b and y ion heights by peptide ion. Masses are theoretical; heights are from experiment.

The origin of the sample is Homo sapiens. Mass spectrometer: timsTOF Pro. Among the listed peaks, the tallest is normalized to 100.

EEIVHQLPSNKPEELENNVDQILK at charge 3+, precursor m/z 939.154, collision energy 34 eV
[260.197, 100] (y2)
[372.177, 55] (b3)
[471.245, 72] (b4)
[638.338, 43] (b11^2+)
[686.865, 42] (b12^2+)
[736.362, 54] (b6)
[849.446, 27] (b7)
[1072.563, 31] (y9)
[1104.579, 60] (y19^2+)
[1278.632, 59] (b22^2+)

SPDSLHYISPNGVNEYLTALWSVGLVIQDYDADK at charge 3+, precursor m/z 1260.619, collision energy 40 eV
[333.177, 100] (y3)
[448.204, 42] (y4)
[726.294, 31] (y6)
[854.353, 30] (y7)
[913.441, 70] (b8)
[967.437, 54] (y8)
[1086.534, 28] (b20^2+)
[1179.589, 60] (y10)
[1211.569, 74] (b11)
[1223.090, 58] (b22^2+)
[1268.591, 51] (b12)

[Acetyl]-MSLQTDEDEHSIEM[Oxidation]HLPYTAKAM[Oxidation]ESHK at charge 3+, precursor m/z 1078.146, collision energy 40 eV
[591.285, 57] (y10^2+)
[718.308, 86] (b6)
[718.319, 53] (y6)
[847.350, 100] (b7)
[1071.509, 44] (y18^2+)
[1194.012, 56] (b20^2+)
[1258.059, 75] (b21^2+)
[1258.065, 12] (y21^2+)

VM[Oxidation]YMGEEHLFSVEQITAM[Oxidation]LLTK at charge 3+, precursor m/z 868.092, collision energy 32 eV
[248.160, 56] (y2)
[410.174, 48] (b3)
[517.799, 65] (y9^2+)
[541.215, 57] (b4)
[553.736, 77] (b9^2+)
[621.364, 74] (y5)
[627.270, 74] (b10^2+)
[670.786, 100] (b11^2+)
[692.401, 47] (y6)
[784.842, 50] (b13^2+)
[793.449, 69] (y7)
[848.871, 56] (b14^2+)
[905.413, 73] (b15^2+)
[906.533, 41] (y8)
[955.937, 67] (b16^2+)
[991.455, 59] (b17^2+)
[1106.464, 8] (b9)
[1178.582, 15] (y20^2+)
[1262.702, 64] (y11)

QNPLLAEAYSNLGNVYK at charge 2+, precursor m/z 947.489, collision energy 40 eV
[243.109, 100] (b2)
[340.162, 71] (b3)
[409.245, 52] (y3)
[453.246, 54] (b4)
[566.330, 45] (b5)
[580.309, 41] (y5)
[637.367, 49] (b6)
[693.393, 52] (y6)
[766.409, 37] (b7)
[807.436, 58] (y7)
[837.446, 50] (b8)
[894.468, 96] (y8)
[1057.531, 19] (y9)
[1128.568, 26] (y10)
[1257.611, 17] (y11)
[1314.669, 41] (b12)
[1328.648, 22] (y12)

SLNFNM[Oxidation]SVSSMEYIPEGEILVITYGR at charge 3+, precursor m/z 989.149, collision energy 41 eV
[315.166, 57] (b3)
[395.204, 49] (y3)
[496.251, 85] (y4)
[576.278, 65] (b5)
[609.336, 45] (y5)
[673.869, 100] (y12^2+)
[708.404, 43] (y6)
[723.313, 37] (b6)
[810.345, 51] (b7)
[821.488, 31] (y7)
[876.464, 41] (y15^2+)
[909.413, 50] (b8)
[934.572, 39] (y8)
[941.985, 55] (y16^2+)
[1343.561, 40] (b12)
[1346.731, 30] (y12)